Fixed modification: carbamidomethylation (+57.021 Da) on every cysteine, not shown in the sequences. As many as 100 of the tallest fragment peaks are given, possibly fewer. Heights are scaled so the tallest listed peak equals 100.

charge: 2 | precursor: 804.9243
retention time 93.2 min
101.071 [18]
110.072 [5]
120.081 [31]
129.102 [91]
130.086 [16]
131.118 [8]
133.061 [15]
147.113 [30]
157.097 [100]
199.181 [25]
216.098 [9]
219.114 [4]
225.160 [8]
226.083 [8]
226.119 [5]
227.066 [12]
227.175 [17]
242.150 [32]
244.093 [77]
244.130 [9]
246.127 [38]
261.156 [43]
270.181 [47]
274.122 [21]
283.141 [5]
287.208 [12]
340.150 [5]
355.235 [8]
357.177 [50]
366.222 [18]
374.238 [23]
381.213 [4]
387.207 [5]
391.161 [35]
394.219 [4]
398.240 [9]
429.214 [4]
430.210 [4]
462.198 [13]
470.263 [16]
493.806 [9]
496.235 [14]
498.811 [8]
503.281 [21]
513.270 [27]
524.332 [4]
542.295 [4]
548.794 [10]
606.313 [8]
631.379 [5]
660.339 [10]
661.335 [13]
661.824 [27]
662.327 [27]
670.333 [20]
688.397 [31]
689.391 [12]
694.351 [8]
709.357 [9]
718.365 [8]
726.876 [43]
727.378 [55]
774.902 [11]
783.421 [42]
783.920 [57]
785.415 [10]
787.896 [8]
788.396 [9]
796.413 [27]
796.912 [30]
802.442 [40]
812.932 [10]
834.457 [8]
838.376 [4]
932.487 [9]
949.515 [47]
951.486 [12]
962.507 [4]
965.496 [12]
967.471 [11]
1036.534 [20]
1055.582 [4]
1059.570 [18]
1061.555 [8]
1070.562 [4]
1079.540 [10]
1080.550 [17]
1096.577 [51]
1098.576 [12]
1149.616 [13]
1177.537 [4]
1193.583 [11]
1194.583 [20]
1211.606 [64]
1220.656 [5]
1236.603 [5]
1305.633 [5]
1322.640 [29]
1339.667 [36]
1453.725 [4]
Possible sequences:
1. [Carbamyl]-LLQDFFNGKELNK (confident, 99%)
Chemical formula: C73H113N19O22
Precursor mass error: +2.0 ppm
Explained intensity: 68%
Bond coverage: 12 of 12
Order taken from the database: none
Peaks accounted for:
immonium Q: 101.07
immonium F: 120.08
a1: 129.10
y1-17: 130.09
y1: 147.11
b1: 157.10
internal-QD-28: 216.10
internal-LQ: 242.15
internal-QD: 244.09
y2-17: 244.13
y2: 261.16
b2: 270.18
internal-LQD: 357.18
y3: 374.24
b3-17: 381.21
internal-QDF: 391.16
b3: 398.24
b4-17: 496.24
y4: 503.28
b4: 513.27
y9^2: 548.79
y10^2: 606.31
y5: 631.38
b5: 660.34
y11-18^2: 661.34
y11-17^2: 661.82
y11-17^2+i: 662.33
y11^2: 670.33
y6: 688.40
y12-17^2: 718.37
y12^2: 726.88
y12^2+i: 727.38
y7-17: 785.42
prec-17^2: 796.41
prec-17^2+i: 796.91
y7: 802.44
y8-17: 932.49
y8: 949.52
y9-17: 1079.54
y9: 1096.58
y10-18: 1193.58
y10-17: 1194.58
y10: 1211.61
y11-17: 1322.64
y11: 1339.67

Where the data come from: Species sampled: Homo sapiens. Protease: trypsin. Fragmentation = HCD.